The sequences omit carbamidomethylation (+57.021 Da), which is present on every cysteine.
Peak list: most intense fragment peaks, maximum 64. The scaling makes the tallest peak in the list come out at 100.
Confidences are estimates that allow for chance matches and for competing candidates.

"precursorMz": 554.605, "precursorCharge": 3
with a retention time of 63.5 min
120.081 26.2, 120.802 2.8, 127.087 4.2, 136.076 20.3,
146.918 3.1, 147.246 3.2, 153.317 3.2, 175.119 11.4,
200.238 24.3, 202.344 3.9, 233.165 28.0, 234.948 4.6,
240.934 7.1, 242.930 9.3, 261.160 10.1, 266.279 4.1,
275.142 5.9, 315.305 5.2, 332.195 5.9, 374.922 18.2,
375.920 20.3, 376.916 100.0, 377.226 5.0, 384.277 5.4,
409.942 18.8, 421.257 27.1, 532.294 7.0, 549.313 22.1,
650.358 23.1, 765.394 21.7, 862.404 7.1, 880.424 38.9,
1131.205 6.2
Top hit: FIAMGYVDDTQFVR (confident, 99%)
PTMs: none
Molecular formula: C76H112N18O22S
Calculated monoisotopic mass: 1660.7919 Da
Share of listed intensity explained: 49%
Protein: HLA class I histocompatibility antigen, alpha chain G (HLA-G, P17693)
Location: 46-59
Organism: Homo sapiens
Residues whose order the peaks leave open: F1-I2, M4-V7, F12-V13
Annotated peaks: 880.42 y7 | 233.17 a2 | 421.26 y3 | 120.08 Imm-F | 650.36 y5 | 549.31 y4 | 765.39 y6 | 136.08 Imm-Y | 175.12 y1 | 261.16 b2 | 862.40 y7-H2O | 532.29 y4-NH3 | 332.20 b3

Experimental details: The material is from Homo sapiens. The peptides result from digestion with trypsin. Fragmentation | HCD.